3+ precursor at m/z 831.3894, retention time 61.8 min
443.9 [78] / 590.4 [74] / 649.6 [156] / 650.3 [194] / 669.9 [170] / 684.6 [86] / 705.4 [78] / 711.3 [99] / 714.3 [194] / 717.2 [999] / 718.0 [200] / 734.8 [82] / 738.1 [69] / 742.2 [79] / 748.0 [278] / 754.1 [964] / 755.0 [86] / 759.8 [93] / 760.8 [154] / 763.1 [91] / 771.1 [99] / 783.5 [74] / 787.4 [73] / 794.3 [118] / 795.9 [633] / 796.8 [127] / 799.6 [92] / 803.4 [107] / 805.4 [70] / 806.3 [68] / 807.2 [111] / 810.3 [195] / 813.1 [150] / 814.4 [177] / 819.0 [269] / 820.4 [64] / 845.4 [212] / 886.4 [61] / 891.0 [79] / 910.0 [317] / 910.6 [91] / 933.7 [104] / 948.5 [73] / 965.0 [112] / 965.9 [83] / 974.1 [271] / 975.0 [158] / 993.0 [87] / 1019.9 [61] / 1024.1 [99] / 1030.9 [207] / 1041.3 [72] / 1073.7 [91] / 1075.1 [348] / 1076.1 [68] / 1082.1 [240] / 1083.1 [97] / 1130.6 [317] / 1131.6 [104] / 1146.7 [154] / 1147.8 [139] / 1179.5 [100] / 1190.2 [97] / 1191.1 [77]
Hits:
* LSECLQEVYEPEWPGRDEANK, 0.90
Modifications: none | Chemical formula: C108H162N28O38S | Precursor mass error: +5.5 ppm | Explained intensity: 25% | Stretches of unproven order: Y9-W13, P14-K21
Peaks accounted for: y8^2 = 443.9, y12-H2O^2 = 705.4, y12^2 or y6-H2O = 714.3, y13^2 = 795.9, b7 = 803.4, y14^2 = 845.4, y8 = 886.4, y15^2 = 910.0, y16^2 = 974.1, y17^2 = 1030.9, y18^2 = 1082.1, y19^2 = 1146.7, y20^2 = 1190.2

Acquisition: Digested with trypsin. Ion dissociation was performed by CID. Fragments were measured at unit resolution, so match them within 0.5 m/z.